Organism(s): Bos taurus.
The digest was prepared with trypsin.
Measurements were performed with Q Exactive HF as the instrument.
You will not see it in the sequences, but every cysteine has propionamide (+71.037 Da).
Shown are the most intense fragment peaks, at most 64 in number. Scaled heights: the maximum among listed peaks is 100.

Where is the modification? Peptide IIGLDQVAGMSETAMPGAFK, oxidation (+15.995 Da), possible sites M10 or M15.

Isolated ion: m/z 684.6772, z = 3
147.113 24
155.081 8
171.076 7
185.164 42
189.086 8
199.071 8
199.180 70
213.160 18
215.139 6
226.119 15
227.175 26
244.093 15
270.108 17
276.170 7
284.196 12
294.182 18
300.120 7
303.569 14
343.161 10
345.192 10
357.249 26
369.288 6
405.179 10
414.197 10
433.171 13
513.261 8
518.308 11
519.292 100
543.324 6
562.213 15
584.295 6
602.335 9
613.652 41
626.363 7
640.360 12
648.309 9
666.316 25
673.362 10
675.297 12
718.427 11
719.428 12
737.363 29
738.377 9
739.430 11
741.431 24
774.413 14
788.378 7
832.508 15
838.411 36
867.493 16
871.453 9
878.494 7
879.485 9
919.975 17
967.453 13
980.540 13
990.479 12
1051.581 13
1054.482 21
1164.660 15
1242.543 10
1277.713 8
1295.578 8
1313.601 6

A modification at M15 accounts for y7 at 737.363, y8 at 838.411 and y10 at 1054.482, whereas one at M10 does not. Modification site M15, peptide IIGLDQVAGMSETAM[Oxidation]PGAFK.

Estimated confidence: very strong
Matched peaks: 147.113 y1, 155.081 int(PG), 199.180 a2, 226.119 int(PGA), 227.175 b2, 244.093 int(DQ), 276.170 y2-18, 284.196 b3, 294.182 y2, 343.161 int(DQV), 414.197 int(GLDQ), 519.292 y5, 640.360 b6, 673.362 y7-64, 737.363 y7, 739.430 b7, 774.413 y8-64, 838.411 y8, 867.493 b9, 967.453 y9, 1054.482 y10, 1242.543 y12, 1295.578 y13-18